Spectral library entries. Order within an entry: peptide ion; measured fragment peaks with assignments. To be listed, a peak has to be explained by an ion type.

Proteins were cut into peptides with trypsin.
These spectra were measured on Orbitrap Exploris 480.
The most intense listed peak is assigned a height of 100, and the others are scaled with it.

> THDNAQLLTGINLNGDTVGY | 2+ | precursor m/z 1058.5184
136.075	8	imm Y
173.129	10	internal TV-CO
182.082	7	y1
200.139	6	internal IN-CO
201.123	10	internal TV
228.134	10	internal IN
256.092	7	internal GDT-H2O
274.103	10	internal GDT
342.176	4	internal NLN
354.141	8	b3
373.174	7	internal GDTV
388.150	11	internal NGDT
398.241	6	internal GINL
539.223	19	b5
639.284	5	a6
650.253	8	b6-NH3
667.281	48	b6
725.312	6	y7
763.342	17	b7-NH3
780.363	89	b7
865.448	16	a8
875.447	7	b8-H2O
881.433	9	b17-NH3++
893.446	100	b8
976.484	14	b9-H2O
994.494	48	b9
1033.498	9	b10-H2O
1051.519	17	b10
1146.594	7	b11-H2O
1164.610	65	b11
1278.643	16	b12
1391.728	52	b13
1505.763	12	b14
Estimated confidence: 99%

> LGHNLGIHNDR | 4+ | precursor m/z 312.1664
143.118	5	a2
154.590	2	b3++
158.092	2	y1-NH3
167.093	22	internal GH-CO
175.119	24	y1
195.088	36	internal GH
200.140	15	internal NL-CO
228.134	11	internal NL
252.109	8	internal HN
285.157	4	internal NLG
290.143	6	y2
308.170	2	b3
309.131	5	internal GHN
327.670	2	y5++
356.181	7	y6++
365.191	3	internal HNL
387.166	5	y3-NH3
404.189	44	y3
413.225	1	b8-NH3++
422.214	4	b4
461.227	3	y8-NH3++
469.740	3	y8++
524.228	4	y4-NH3
535.301	2	b5
541.248	100	y4
564.325	3	a6
592.318	3	b6
654.333	3	y5
824.442	6	y7
1075.540	25	y9
1132.560	14	y10
Estimated confidence: 99%